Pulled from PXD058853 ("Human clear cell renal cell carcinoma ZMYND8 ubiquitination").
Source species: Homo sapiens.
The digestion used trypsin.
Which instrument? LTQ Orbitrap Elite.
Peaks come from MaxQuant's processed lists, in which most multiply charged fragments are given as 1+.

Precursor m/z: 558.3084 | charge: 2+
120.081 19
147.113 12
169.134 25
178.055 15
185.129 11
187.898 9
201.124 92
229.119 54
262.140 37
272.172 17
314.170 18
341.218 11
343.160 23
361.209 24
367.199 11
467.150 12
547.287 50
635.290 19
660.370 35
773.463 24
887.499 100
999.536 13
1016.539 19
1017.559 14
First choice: VENLLWVDK
Conf.: almost certain
Modified residues: none; Intensity explained: 72%; Protein's organism: Homo sapiens; Neutral mass: 1114.602 Da
Ion assignments: [(147.113, "y1"), (201.124, "a2"), (229.119, "b2"), (262.140, "y2"), (341.218, "internal-NLL"), (343.160, "b3"), (361.209, "y3"), (547.287, "y4"), (660.370, "y5"), (773.463, "y6"), (887.499, "y7"), (1016.539, "y8")]